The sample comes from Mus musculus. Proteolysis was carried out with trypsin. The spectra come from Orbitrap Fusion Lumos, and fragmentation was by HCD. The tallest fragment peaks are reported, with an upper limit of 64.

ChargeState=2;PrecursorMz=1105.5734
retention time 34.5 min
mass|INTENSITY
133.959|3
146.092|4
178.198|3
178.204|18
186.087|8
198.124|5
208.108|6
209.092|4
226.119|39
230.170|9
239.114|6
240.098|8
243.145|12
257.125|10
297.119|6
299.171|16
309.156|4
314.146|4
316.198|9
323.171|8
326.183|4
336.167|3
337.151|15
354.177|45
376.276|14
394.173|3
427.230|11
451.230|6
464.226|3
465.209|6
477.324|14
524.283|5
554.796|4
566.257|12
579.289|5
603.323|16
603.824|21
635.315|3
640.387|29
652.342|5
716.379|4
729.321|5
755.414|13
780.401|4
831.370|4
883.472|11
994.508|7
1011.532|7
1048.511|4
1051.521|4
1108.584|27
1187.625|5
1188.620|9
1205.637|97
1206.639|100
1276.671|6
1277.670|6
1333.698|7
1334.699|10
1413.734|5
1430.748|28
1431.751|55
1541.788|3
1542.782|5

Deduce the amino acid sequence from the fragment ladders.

For precursor m/z 1105.5734 and charge 2+: neutral mass 2209.132 Da.

The y ladder begins at 19.018 (water plus a proton) and is read from the C-terminus:
y1 376.276: +357.258 = K(+229.16)
y2 477.324: +101.048 = T
y3 640.387: +163.063 = Y
y4 755.414: +115.027 = D
y5 883.472: +128.058 = Q
y6 1011.532: +128.060 = Q
y7 1108.584: +97.052 = P
y8 1205.637: +97.053 = P
y9 1276.671: +71.034 = A
y10 1333.698: +57.027 = G
y11 1430.748: +97.050 = P
Remaining mass between the last y ion and MH+: 779.39 = residues left unassigned

For the b series, read from the N-terminus and start from a proton (1.007):
b(n) 299.171: +298.164 = residues left unassigned
b(n) 427.230: +128.059 = Q
b(n) 524.283: +97.053 = P
b(n) 652.342: +128.059 = Q
b(n) 780.401: +128.059 = Q

So far the sequence reads <gap 298.164>QPQQPGAPPQQDYTK[+229.1629], with masses in place of the unread parts.

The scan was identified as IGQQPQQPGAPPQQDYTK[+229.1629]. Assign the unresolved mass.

298.164 = IGQ (calculated 298.164)
Calculated mass 2209.133 Da; observed 2209.132 Da.

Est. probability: 99%
Assignments: {"y1": 376.276, "y2": 477.324, "y3": 640.387, "y4": 755.414, "y5": 883.472, "y6": 1011.532, "y7": 1108.584, "y8": 1205.637, "y9": 1276.671, "y10": 1333.698, "y11": 1430.748, "b3": 299.171, "b4": 427.230, "b5": 524.283, "b6": 652.342, "b7": 780.401, "y6-17": 994.508, "y8-18": 1187.625, "y8-17": 1188.620, "y11-17": 1413.734, "y12-17": 1541.788, "b6-17": 635.315, "internal-PGA": 226.119, "internal-GQQ": 314.146, "internal-PPQ": 323.171, "internal-QQP": 354.177, "internal-PQQP": 451.230, "internal-PPQQD": 566.257, "internal-PQQPGA": 579.289, "internal-PPQQDY": 729.321, "cleaved tag": 230.170, "y8 13C": 1206.639, "y9 13C": 1277.670, "y10 13C": 1334.699, "y12-17 13C": 1542.782}